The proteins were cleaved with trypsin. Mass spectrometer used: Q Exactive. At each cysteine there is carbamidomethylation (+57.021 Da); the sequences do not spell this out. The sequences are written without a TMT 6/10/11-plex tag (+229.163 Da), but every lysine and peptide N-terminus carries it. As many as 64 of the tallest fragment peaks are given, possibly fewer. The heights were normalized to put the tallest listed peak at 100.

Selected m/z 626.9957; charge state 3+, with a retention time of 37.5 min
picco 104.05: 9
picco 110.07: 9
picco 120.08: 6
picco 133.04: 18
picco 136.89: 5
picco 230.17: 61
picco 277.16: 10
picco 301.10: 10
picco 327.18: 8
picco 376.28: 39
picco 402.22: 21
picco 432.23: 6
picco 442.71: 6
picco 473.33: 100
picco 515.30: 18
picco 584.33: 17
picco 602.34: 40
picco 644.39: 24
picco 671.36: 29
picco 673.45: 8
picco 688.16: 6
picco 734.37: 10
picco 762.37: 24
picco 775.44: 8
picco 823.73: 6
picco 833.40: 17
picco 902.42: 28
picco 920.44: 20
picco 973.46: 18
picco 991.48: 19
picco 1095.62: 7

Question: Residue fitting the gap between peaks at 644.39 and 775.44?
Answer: With a residue mass of 131.04, methionine (M) matches the gap of 131.05.

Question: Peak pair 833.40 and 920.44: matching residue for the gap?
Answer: That is a gap of 87.04, so it matches serine (S) (residue mass 87.03).

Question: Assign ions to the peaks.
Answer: 376.28 [y1 +K]; 473.33 [y2 +P]; 644.39 [y4 +GN]; 775.44 [y5 +M]; 402.22 [b2 +GD]; 515.30 [b3 +L]; 602.34 [b4 +S]; 762.37 [b5 +C]; 833.40 [b6 +A]; 920.44 [b7 +S]; 991.48 [b8 +A]; 584.33 [b4-18]; 902.42 [b7-18]; 973.46 [b8-18]; 734.37 [a5]; 104.05 [Imm-M]; 133.04 [Imm-C(cam)]; 230.17 [cleaved tag]

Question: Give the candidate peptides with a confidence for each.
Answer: GDLSCASAIMGNPK
Confidence: almost certain

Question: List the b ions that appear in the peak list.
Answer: b2, b3, b4, b5, b6, b7 and b8.

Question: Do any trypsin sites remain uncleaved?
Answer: No.

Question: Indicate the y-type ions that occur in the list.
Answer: y1, y2, y4 and y5.